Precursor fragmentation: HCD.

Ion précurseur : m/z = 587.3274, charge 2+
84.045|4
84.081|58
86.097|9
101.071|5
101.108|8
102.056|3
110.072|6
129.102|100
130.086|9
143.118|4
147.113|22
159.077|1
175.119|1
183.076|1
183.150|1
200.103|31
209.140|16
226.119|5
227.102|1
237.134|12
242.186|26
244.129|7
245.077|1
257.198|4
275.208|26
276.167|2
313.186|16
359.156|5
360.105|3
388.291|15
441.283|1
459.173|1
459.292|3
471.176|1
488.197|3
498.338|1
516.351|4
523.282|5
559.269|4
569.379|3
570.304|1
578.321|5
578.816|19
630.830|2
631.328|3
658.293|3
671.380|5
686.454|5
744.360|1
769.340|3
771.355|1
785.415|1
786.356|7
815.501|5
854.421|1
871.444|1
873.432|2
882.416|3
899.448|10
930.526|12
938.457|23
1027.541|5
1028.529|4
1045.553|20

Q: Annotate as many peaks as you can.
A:
129.102  y1-H2O
84.081  K-NH3 immonium
275.208  y2
147.113  y1
1045.553  y9
578.816  p-NH3++
313.186  internal-AQL
388.291  y3
930.526  y8
899.448  b8
130.086  y1-NH3
86.097  L/I immonium
101.108  a1
244.129  b2
786.356  b7
359.156  b3
578.321  p-H2O++
1027.541  b9
523.282  y9++
686.454  y6
101.071  Q immonium
815.501  y7
226.119  b2-H2O
1028.529  y9-NH3
257.198  y2-H2O
516.351  y4
84.045  E-H2O immonium
769.340  b7-NH3
102.056  E immonium
360.105  internal-DDE
488.197  b4
882.416  b8-NH3
471.176  b4-NH3
227.102  b2-NH3
441.283  internal-AQLK
498.338  y4-H2O
459.173  internal-DDEV

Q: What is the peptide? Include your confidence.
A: KDDEVAQLKK
Match confidence: near certain

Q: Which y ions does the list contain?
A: y1, y2, y3, y4, y6, y7, y8 and y9.